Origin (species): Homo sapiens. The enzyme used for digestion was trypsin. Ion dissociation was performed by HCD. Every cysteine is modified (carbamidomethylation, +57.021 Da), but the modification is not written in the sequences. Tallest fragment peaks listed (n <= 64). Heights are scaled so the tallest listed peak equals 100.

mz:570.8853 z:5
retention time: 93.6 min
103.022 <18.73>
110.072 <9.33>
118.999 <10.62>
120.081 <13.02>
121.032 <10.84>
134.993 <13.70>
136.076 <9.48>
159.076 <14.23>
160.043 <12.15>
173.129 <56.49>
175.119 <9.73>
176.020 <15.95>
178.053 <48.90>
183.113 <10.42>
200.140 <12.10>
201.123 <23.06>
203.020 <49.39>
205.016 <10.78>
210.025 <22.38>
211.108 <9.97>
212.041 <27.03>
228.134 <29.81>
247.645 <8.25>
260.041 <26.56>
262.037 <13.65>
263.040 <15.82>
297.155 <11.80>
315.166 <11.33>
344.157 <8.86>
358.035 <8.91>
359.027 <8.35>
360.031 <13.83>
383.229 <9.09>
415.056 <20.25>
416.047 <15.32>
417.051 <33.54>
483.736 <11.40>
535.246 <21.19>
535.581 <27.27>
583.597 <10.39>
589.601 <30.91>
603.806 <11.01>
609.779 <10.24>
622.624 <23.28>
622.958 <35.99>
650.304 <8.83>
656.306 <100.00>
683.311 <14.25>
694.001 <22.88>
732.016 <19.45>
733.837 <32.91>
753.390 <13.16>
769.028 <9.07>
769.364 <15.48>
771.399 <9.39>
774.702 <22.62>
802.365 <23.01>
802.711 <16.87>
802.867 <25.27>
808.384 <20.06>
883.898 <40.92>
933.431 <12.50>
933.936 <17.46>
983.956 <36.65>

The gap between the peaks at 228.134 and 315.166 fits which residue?
That is a gap of 87.032, so it matches serine (S) (residue mass 87.032).

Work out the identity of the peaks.
110.07 = Imm-H, 120.08 = Imm-F, 136.08 = Imm-Y, 159.08 = int. TG, 173.13 = int. SL-CO, 175.12 = y(1), 183.11 = int. SL-H2O, 200.14 = a(2), 201.12 = int. SL, 211.11 = b(2)-NH3, 228.13 = b(2), 247.65 = y(3)^2+, 297.16 = b(3)-H2O, 315.17 = b(3), 344.16 = int. TGAN, 483.74 = y(7)^2+, 535.25 = y(12)^3+, 535.58 = y(12)^3+ 13C, 589.60 = y(13)^3+, 609.78 = y(9)^2+, 622.62 = y(14)^3+, 622.96 = y(14)^3+ 13C, 656.31 = y(15)^3+, 683.31 = y(10)^2+, 694.00 = y(16)^3+, 732.02 = y(17)^3+, 733.84 = y(11)^2+, 753.39 = b(8)-H2O, 771.40 = b(8), 774.70 = y(19)^3+, 802.37 = y(12)^2+, 802.87 = y(12)^2+ 13C, 808.38 = y(20)^3+, 883.90 = y(13)^2+, 933.43 = y(14)^2+, 933.94 = y(14)^2+ 13C, 983.96 = y(15)^2+

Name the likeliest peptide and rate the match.
1. INSLTGANITVYHTFHDEVDEYRR (confident)

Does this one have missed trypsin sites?
The number of missed sites is 1: after R23.